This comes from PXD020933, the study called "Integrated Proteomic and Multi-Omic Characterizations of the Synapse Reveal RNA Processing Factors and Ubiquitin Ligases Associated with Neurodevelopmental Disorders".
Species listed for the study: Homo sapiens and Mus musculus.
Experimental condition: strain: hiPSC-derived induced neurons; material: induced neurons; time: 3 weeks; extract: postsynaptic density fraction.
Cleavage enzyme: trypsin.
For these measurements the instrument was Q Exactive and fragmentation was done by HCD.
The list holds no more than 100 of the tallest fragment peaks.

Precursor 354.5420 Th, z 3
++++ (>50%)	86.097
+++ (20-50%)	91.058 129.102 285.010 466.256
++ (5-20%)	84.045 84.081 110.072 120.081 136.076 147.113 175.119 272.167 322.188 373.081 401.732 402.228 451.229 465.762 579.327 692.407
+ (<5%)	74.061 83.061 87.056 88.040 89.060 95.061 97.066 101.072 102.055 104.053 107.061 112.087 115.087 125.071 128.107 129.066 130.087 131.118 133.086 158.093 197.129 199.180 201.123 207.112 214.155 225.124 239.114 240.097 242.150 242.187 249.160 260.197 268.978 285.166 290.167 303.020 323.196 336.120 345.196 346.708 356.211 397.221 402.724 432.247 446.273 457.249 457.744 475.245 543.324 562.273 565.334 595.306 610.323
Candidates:
1. LQQLKEFR [almost certain, 99%]
PTMs: none | Formula: C48H80N14O13 | Precursor error: +1.2 ppm | Explained intensity: 54% | Bond coverage: 6 of 7 | From protein: Threonine--tRNA ligase 1, cytoplasmic (TARS1, P26639)
Peak identities: 175.119 [y1+]; 322.188 [y2+]; 451.229 [y3+]; 579.327 [y4+]; 290.167 [y4++]; 692.407 [y5+]; 346.708 [y5++]; 242.150 [b2+]; 158.093 [y1-NH3+]; 401.732 [y6-H2O++]; 402.228 [y6-NH3++]; 465.762 [y7-H2O++]; 466.256 [y7-NH3++]; 225.124 [b2-NH3+]; 214.155 [a2+]; 242.187 [internal LK]; 84.045 [immonium E-H2O]; 84.081 [immonium K-NH3]; 86.097 [immonium L/I]; 101.072 [immonium Q]; 102.055 [immonium E]; 112.087 [immonium R-NH3]; 120.081 [immonium F]